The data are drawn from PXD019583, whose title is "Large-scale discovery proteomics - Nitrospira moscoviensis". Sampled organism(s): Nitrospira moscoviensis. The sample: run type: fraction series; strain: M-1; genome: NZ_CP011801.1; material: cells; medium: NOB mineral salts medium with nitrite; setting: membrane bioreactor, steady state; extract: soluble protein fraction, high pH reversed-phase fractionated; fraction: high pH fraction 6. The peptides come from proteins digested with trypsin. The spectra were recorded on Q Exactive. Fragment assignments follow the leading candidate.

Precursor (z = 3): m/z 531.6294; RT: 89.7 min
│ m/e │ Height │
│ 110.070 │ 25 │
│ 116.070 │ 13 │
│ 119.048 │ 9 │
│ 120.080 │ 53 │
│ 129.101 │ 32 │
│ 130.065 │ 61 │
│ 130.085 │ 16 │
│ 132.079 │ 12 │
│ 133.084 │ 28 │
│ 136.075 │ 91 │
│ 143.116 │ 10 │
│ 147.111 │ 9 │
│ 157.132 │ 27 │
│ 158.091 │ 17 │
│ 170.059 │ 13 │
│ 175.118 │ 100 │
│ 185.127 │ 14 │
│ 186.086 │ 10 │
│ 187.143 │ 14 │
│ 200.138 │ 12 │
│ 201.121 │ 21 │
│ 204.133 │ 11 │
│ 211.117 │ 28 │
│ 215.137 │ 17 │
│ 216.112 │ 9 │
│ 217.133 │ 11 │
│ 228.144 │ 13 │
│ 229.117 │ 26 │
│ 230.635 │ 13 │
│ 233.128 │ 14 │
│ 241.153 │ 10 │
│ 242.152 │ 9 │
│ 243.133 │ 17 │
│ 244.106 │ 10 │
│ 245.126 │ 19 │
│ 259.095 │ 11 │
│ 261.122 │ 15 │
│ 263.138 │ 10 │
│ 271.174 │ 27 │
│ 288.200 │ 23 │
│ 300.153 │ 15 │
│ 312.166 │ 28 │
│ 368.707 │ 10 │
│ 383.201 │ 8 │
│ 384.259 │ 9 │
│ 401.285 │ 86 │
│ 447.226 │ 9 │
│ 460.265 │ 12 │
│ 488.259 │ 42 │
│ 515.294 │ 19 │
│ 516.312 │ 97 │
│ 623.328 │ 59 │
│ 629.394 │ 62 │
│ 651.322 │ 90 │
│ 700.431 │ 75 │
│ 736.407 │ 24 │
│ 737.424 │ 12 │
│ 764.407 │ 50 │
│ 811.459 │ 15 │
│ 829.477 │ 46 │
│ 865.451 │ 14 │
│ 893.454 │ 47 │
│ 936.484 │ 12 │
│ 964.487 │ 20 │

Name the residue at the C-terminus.
The residue is arginine (R).

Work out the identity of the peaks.
- 175.118: y1 +R
- 288.200: y2 +L
- 401.285: y3 +L
- 516.312: y4 +D
- 629.394: y5 +L
- 700.431: y6 +A
- 829.477: y7 +E
- 228.144: b2 +AR
- 488.259: b4 +PY
- 651.322: b5 +Y
- 764.407: b6 +L
- 893.454: b7 +E
- 447.226: b7^2
- 964.487: b8 +A
- 158.091: y1-NH3
- 271.174: y2-NH3
- 384.259: y3-NH3
- 811.459: y7-H2O
- 211.117: b2-NH3
- 460.265: a4
- 623.328: a5
- 736.407: a6
- 865.451: a7
- 936.484: a8
- 157.132: internal AL-CO
- 185.127: internal AL
- 201.121: internal LD-CO
- 215.137: internal LE-CO
- 229.117: internal LD
- 233.128: internal PY-CO
- 243.133: internal LE
- 261.122: internal PY
- 300.153: internal ALD
- 136.075: immonium Y

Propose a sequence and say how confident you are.
ARPYYLEALDLLR, confident, 99%

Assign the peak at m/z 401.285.
The peak at m/z 401.285 is assigned to y3, which represents the last 3 residues (LLR), charge 1+.

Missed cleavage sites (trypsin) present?
No.

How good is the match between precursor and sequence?
The deviation from the calculated m/z of 531.6314 is -3.7 ppm.